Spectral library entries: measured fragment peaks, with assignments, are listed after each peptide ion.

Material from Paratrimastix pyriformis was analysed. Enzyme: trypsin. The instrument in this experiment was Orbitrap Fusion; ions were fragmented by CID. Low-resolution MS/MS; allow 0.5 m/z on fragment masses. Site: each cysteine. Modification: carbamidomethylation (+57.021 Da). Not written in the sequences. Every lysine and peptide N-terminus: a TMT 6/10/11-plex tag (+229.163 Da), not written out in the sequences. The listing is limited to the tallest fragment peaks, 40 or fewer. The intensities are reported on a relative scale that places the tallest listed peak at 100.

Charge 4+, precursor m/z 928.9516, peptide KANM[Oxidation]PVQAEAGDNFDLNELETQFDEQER
558.38 9 b6(2+)
561.27 10 y4
622.39 8 b7(2+)
676.25 18 y5
722.39 13 b9(2+)
757.92 20 b10(2+)
758.67 7
807.48 100
823.44 19 y6
824.34 8 y6 isotope
839.13 7
845.10 15
888.42 10
908.90 9
920.20 9
951.41 10 y7
964.58 7
974.85 13 b14(2+)
1013.43 21
1014.11 11 y16(2+)
1031.96 8 b15(2+)
1032.82 12
1052.52 18 y8
1053.55 11 y8 isotope
1061.80 12
1088.83 22 b16(2+)
1089.71 15
1144.86 7
1145.63 10 b17(2+)
1146.32 13
1157.74 43
1180.69 10
1181.52 18 y9
1182.62 11 y9 isotope
1210.52 18 b18(2+)
1211.37 15
1267.11 9 b19(2+)
1267.94 7
1331.63 9 b20(2+)
1332.42 8
Chance of being right: 99%

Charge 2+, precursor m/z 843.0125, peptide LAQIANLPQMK
315.35 5 a1
343.28 12 b1
376.30 9 y1
414.28 13 b2
431.24 3
507.26 9 y2
514.30 6 a3
542.38 36 b3
627.35 10 a4 or y9-H2O(2+)
635.37 3 y3
655.42 34 b4
726.48 21 b5
732.35 100 y4
733.51 7 y4 isotope
812.42 5
820.17 2
821.75 5
824.48 2
827.34 4
834.50 42 precursor-H2O(2+)
835.97 2
909.68 2
925.56 7 a7
953.70 69 b7
955.37 2
959.62 22 y6
1030.61 41 y7
1031.51 3 y7 isotope
1143.73 17 y8
1178.79 7 b9
1254.73 3 y9-NH3
1271.80 11 y9
1309.82 6 b10
1342.89 16 y10
1455.96 6
1526.93 3
1527.92 4
1528.98 14
1529.98 12
1531.07 7
Chance of being right: 99%